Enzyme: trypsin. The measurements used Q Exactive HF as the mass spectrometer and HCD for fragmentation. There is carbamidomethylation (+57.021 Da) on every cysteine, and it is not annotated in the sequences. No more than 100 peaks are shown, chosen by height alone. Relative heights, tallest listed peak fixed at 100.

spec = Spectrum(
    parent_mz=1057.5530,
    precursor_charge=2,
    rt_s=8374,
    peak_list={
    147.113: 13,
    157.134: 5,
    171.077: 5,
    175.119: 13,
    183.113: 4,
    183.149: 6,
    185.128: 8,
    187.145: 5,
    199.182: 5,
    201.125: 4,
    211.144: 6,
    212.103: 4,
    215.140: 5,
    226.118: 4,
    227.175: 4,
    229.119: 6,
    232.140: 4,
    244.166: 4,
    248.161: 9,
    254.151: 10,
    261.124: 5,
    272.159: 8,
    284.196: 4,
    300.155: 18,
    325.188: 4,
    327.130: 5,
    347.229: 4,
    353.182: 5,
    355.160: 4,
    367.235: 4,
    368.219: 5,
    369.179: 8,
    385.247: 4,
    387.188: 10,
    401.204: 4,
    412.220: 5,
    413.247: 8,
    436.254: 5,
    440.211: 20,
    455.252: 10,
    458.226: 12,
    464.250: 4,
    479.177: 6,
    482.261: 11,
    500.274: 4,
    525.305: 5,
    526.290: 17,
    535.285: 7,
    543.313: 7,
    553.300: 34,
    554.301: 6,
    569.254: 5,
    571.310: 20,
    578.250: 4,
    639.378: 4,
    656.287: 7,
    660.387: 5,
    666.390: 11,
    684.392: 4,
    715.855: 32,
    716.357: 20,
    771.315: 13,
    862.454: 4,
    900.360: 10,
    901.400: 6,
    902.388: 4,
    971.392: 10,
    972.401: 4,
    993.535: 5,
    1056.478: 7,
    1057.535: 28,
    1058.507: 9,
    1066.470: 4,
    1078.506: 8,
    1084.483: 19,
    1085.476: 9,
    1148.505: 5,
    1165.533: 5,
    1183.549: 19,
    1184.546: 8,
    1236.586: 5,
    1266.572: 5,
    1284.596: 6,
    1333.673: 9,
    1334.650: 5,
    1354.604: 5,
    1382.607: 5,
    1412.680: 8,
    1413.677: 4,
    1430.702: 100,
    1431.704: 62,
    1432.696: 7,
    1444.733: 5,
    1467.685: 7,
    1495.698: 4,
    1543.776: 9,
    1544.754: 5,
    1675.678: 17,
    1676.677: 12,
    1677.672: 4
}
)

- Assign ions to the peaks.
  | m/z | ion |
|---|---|
| 147.113 | y1+ +K |
| 248.161 | y2+ +T |
| 347.229 | y3+ +V |
| 660.387 | y6+ +EAL |
| 862.454 | y8+ +SD |
| 1236.586 | y12+ |
| 1430.702 | y14+ +PP |
| 715.855 | y14++ |
| 1543.776 | y15+ +L |
| 272.159 | b3+ +GTL |
| 387.188 | b4+ +D |
| 458.226 | b5+ +A |
| 571.310 | b6+ +L |
| 684.392 | b7+ +L |
| 1412.680 | y14-H2O+ |
| 254.151 | b3-H2O+ |
| 369.179 | b4-H2O+ |
| 440.211 | b5-H2O+ |
| 553.300 | b6-H2O+ |
| 666.390 | b7-H2O+ |
| 244.166 | a3+ |
| 543.313 | a6+ |
| 157.134 | int(AL-CO) |
| 183.113 | int(VT-H2O) |
| 183.149 | int(LP-CO) |
| 185.128 | int(AL) |
| 187.145 | int(TL-CO) |
| 199.182 | int(LL-CO) |
| 201.125 | int(VT) |
| 211.144 | int(LP) |
| 215.140 | int(TL) |
| 227.175 | int(LL) |
| 229.119 | int(LD) |
| 284.196 | int(ALV) |
| 300.155 | int(LDA) |
| 353.182 | int(PPSA) |
| 385.247 | int(ALVT) |
| 401.204 | int(TLDA) |
| 569.254 | int(PPSASE) |
| 554.301 | b6-H2O+ isotope |
| 716.357 | y14++ isotope |
| 1413.677 | y14-H2O+ isotope |
| 1431.704 | y14+ isotope |
| 1432.696 | y14+ 2nd isotope |

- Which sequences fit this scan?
  GTLDALLPPSASESDEALVTK
Posterior probability: 0.99

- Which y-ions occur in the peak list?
  y1, y2, y3, y6, y8, y12, y14 and y15.

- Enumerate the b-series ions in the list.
  b3, b4, b5, b6 and b7.

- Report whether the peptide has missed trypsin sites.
  Zero missed sites.